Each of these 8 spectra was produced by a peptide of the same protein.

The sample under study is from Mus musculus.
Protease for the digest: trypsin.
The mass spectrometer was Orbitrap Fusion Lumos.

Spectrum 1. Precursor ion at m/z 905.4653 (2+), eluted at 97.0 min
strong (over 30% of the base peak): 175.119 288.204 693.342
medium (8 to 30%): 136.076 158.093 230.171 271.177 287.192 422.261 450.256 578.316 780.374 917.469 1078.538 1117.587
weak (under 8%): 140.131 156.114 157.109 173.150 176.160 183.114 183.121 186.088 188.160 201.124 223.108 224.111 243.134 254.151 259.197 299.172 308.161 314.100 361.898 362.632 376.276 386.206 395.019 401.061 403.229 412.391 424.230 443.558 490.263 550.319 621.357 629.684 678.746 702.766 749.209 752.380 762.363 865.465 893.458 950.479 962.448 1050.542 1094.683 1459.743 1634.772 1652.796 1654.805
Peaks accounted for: 136.076 [imm Y], 157.109 [y1-18], 158.093 [y1-17], 175.119 [y1], 183.114 [internal-SI-18], 186.088 [internal-GQ], 201.124 [internal-SI], 230.171 [whole tag], 243.134 [internal-LE], 259.197 [a1], 271.177 [y2-17], 287.192 [b1], 288.204 [y2], 299.172 [internal-IGQ], 386.206 [y3-17], 403.229 [y3], 422.261 [a2], 450.256 [b2], 490.263 [y4], 550.319 [a3], 578.316 [b3], 693.342 [b4], 752.380 [a5], 780.374 [b5], 865.465 [a6], 893.458 [b6], 917.469 [y8], 950.479 [b7], 1050.542 [a8], 1078.538 [b8], 1117.587 [y10]
Candidate: [TMT6plex]-GYQDSIGQLESDLR, probability 99%

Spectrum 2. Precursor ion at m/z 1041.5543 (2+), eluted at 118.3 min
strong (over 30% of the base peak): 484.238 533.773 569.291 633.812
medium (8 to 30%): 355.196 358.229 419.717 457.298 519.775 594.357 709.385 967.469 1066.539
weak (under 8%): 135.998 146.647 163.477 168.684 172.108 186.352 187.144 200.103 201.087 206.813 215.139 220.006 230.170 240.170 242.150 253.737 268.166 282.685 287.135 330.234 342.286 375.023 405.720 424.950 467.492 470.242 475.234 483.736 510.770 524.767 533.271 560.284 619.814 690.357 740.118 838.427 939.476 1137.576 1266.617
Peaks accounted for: 230.170 [whole tag], 287.135 [y3-18], 330.234 [a1], 358.229 [b1], 457.298 [b2], 560.284 [b8-18^2], 569.291 [b8^2], 594.357 [b3], 633.812 [b9^2], 690.357 [b10^2], 709.385 [b4], 838.427 [b5], 939.476 [a6], 967.469 [b6], 1066.539 [b7], 1137.576 [b8], 1266.617 [b9]
Candidate: [TMT6plex]-QVHDEEVAELLATLQAS, probability 99%

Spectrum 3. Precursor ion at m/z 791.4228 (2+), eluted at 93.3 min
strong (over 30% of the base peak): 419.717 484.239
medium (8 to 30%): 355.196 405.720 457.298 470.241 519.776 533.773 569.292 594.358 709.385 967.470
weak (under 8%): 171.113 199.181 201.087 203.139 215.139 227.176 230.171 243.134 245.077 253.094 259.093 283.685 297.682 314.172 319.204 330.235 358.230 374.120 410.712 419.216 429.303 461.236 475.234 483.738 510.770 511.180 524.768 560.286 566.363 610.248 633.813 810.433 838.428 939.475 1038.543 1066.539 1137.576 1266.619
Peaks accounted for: 171.113 [internal-VA], 199.181 [internal-LL-28], 201.087 [internal-AE], 203.139 [y2], 215.139 [internal-EL-28], 227.176 [internal-LL], 230.171 [whole tag], 243.134 [internal-EL], 245.077 [internal-DE], 253.094 [internal-HD], 259.093 [internal-EE], 314.172 [internal-AEL], 330.235 [a1], 358.230 [b1], 374.120 [internal-DEE], 429.303 [a2], 457.298 [b2], 475.234 [b6-18^2], 484.239 [b6^2], 511.180 [internal-HDEE], 524.768 [b7-18^2], 533.773 [b7^2], 560.286 [b8-18^2], 566.363 [a3], 569.292 [b8^2], 594.358 [b3], 633.813 [b9^2], 709.385 [b4], 810.433 [a5], 838.428 [b5], 939.475 [a6], 967.470 [b6], 1038.543 [a7], 1066.539 [b7], 1137.576 [b8], 1266.619 [b9]
Candidate: [TMT6plex]-QVHDEEVAELLA, probability 99%

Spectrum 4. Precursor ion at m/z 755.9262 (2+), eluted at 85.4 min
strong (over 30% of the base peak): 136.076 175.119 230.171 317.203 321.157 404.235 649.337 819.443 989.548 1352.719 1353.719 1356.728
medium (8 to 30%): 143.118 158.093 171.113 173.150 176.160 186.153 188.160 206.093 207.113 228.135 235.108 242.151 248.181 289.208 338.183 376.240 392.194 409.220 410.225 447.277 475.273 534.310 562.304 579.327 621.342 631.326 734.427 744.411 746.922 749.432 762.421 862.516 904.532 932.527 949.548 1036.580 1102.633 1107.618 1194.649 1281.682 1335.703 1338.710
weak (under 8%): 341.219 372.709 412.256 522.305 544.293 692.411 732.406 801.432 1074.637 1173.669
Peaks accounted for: 136.076 [imm Y], 143.118 [internal-LG-28], 158.093 [y1-17], 171.113 [internal-LG], 175.119 [y1], 207.113 [internal-AY-28], 228.135 [internal-GLG], 230.171 [whole tag], 235.108 [internal-AY], 242.151 [internal-GLA], 289.208 [a1], 317.203 [b1], 321.157 [y2-17], 338.183 [y2], 341.219 [internal-LGLG], 376.240 [a2], 392.194 [y3-17], 404.235 [b2], 409.220 [y3], 447.277 [a3], 475.273 [b3], 522.305 [y4], 534.310 [a4], 544.293 [b4-18], 562.304 [b4], 579.327 [y5], 621.342 [a5], 631.326 [b5-18], 649.337 [b5], 692.411 [y6], 732.406 [y7-17], 734.427 [a6], 744.411 [b6-18], 746.922 [prec-18^2], 749.432 [y7], 762.421 [b6], 801.432 [b7-18], 819.443 [b7], 862.516 [y8], 904.532 [a8], 932.527 [b8], 949.548 [y9], 989.548 [b9], 1036.580 [y10], 1074.637 [a10], 1102.633 [b10], 1107.618 [y11], 1173.669 [b11], 1194.649 [y12]
Candidate: [TMT6plex]-SSASSLGLGLAYR, probability 99%

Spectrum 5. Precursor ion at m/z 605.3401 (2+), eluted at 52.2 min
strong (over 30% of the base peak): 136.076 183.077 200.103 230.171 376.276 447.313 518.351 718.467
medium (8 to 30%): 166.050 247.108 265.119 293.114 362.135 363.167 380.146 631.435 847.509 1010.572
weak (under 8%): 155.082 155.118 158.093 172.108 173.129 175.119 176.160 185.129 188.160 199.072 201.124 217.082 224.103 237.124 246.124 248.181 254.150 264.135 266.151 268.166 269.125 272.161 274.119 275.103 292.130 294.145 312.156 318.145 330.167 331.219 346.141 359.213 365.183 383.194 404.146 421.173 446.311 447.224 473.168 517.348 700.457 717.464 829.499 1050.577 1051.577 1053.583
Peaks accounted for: 136.076 [imm Y], 172.108 [a2], 173.129 [internal-SL-28], 183.077 [b2-17], 185.129 [internal-LA], 199.072 [internal-ES-18], 200.103 [b2], 201.124 [internal-SL], 217.082 [internal-ES], 230.171 [whole tag], 254.150 [internal-SLA-18], 264.135 [internal-QY-28], 265.119 [internal-YE-28], 272.161 [internal-SLA], 275.103 [internal-YE-18], 292.130 [internal-QY], 293.114 [internal-YE], 312.156 [internal-ESL-18], 330.167 [internal-ESL], 346.141 [b3-17], 362.135 [internal-YES-18], 363.167 [b3], 376.276 [y1], 380.146 [internal-YES], 421.173 [internal-QYE], 447.313 [y2], 518.351 [y3], 631.435 [y4], 700.457 [y5-18], 718.467 [y5], 829.499 [y6-18], 847.509 [y6], 1010.572 [y7]
Candidate: AQYESLAAK[TMT6plex], probability 99%

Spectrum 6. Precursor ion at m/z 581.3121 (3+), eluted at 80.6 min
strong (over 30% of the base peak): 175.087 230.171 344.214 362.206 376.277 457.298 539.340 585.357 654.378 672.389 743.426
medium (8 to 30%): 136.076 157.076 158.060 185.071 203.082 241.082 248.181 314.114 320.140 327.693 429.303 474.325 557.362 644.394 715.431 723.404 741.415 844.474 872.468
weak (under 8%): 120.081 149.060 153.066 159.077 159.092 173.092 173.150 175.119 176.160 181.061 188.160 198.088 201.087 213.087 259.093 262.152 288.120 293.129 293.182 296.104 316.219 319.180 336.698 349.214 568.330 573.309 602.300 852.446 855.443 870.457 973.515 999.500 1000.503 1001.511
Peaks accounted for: 136.076 [imm Y], 159.077 [internal-SA], 159.092 [imm W], 173.092 [internal-AE-28], 201.087 [internal-AE], 230.171 [whole tag], 241.082 [internal-EE-18], 259.093 [internal-EE], 288.120 [internal-SAE], 316.219 [a1], 344.214 [b1], 376.277 [y1], 429.303 [a2], 457.298 [b2], 539.340 [y2], 557.362 [a3], 568.330 [b3-17], 585.357 [b3], 644.394 [a4], 654.378 [b4-18], 672.389 [b4], 715.431 [a5], 723.404 [y3-18], 741.415 [y3], 743.426 [b5], 844.474 [a6], 852.446 [y4-18], 855.443 [b6-17], 870.457 [y4], 872.468 [b6], 973.515 [a7], 999.500 [y5], 1000.503 [y5 iso1], 1001.511 [b7]
Candidate: [TMT6plex]-NLQSAEEW[Oxidation]YK[TMT6plex], probability 90%

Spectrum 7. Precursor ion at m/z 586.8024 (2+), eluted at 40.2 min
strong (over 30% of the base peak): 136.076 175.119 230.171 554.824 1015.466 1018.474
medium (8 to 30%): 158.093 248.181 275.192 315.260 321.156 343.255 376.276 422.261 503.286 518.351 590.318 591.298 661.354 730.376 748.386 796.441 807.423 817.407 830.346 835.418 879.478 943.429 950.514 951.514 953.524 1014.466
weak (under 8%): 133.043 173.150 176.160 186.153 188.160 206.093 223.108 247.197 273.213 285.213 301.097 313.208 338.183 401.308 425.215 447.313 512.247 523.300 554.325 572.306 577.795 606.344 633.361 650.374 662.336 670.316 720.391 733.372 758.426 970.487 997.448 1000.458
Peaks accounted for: 133.043 [imm C(cam)], 136.076 [imm Y], 158.093 [y1-17], 175.119 [y1], 230.171 [whole tag], 315.260 [a1], 321.156 [y2-17], 338.183 [y2], 343.255 [b1], 425.215 [y3], 503.286 [b2], 512.247 [y4], 572.306 [b3-18], 577.795 [prec-18^2], 590.318 [b3], 633.361 [a4], 661.354 [b4], 670.316 [y6], 720.391 [a5], 730.376 [b5-18], 748.386 [b5], 807.423 [a6], 817.407 [b6-18], 830.346 [y7], 835.418 [b6]
Candidate: [TMT6plex]-LC[Carbamidomethyl]SASSYR, probability 99%

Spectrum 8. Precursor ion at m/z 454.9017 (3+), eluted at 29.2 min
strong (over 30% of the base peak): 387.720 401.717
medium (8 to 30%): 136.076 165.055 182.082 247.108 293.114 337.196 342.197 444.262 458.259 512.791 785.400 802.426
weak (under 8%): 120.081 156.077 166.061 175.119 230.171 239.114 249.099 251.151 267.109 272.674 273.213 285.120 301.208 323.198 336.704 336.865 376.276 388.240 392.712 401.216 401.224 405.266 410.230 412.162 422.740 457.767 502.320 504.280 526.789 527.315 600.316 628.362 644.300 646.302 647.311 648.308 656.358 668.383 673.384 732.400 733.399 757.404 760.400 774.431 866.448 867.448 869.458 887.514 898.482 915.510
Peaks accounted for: 136.076 [imm Y], 182.082 [y1], 230.171 [whole tag], 239.114 [internal-HE-28], 249.099 [internal-HE-18], 251.151 [internal-IH], 267.109 [internal-HE], 272.674 [b3^2], 273.213 [a1], 293.114 [y2-18], 301.208 [b1], 337.196 [b4^2], 388.240 [b2], 392.712 [b5-18^2], 401.717 [b5^2], 458.259 [b6^2], 526.789 [b7^2], 527.315 [b3-17], 656.358 [b4-17], 673.384 [b4], 774.431 [a5], 785.400 [b5-17], 802.426 [b5], 887.514 [a6], 898.482 [b6-17], 915.510 [b6]
Candidate: [TMT6plex]-ASREEIHEY, probability 99%

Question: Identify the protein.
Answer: Alpha-internexin (Ina, P46660).

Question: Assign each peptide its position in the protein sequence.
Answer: LCSASSYR (9-16), SSASSLGLGLAYR (55-67), QVHDEEVAELLA (229-240), QVHDEEVAELLATLQAS (229-245), AQYESLAAK (270-278), NLQSAEEWYK (279-288), ASREEIHEY (307-315), GYQDSIGQLESDLR (353-366).

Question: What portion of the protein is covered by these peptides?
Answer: 16% (80 of 501 residues).